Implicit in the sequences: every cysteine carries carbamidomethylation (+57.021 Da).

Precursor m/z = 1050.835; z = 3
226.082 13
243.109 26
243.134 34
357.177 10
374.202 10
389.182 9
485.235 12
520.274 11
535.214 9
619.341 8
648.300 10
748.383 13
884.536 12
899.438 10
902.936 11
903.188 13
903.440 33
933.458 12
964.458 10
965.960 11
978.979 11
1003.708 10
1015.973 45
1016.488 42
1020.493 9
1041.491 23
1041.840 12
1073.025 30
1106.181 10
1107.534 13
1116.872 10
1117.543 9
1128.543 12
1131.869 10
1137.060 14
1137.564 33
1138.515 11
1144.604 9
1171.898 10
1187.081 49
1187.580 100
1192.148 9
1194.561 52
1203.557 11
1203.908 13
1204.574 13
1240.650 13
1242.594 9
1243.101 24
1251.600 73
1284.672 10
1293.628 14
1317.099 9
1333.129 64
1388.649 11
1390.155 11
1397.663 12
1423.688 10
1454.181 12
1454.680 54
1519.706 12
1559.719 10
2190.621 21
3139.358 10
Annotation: 520.27 (y5), 619.34 (y6), 748.38 (y7), 933.46 (y9), 1020.49 (y10), 1107.53 (y11), 1194.56 (y12), 1293.63 (y13), 1559.72 (y15), 1015.97 (y19++), 1187.08 (y22++), 1251.60 (y23++), 1333.13 (y24++), 1454.18 (y26++), 243.13 (b2), 357.18 (b3), 485.24 (b4), 648.30 (b5), 374.20 (y4-H2O), 1242.59 (y23-H2O++), 1243.10 (y23-NH3++), 1388.65 (y25-NH3++), 1203.56 (b10-NH3), 243.11 (NQ internal), 535.21 (ENQY internal), 1187.58 (y22++ isotope), 1454.68 (y26++ isotope)
Leading candidate: IENQYETQITQIEHEVSSSGQEVQSSAK with an M+1 precursor (85%)
Modifications: none; Share of listed intensity explained: 58%; Bond coverage: 15 of 27; From protein: Keratin, type I cytoskeletal 9 (KRT9, P35527); Precursor neutral mass: 3149.483 Da (M+1 peak); Stretches of unproven order: I1-E2, T7-I9, T10-E13, H14-E15, G20-Q21, Q24-K28

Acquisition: In terms of species, the sample is from Homo sapiens. Tandem mass spectra were obtained by HCD.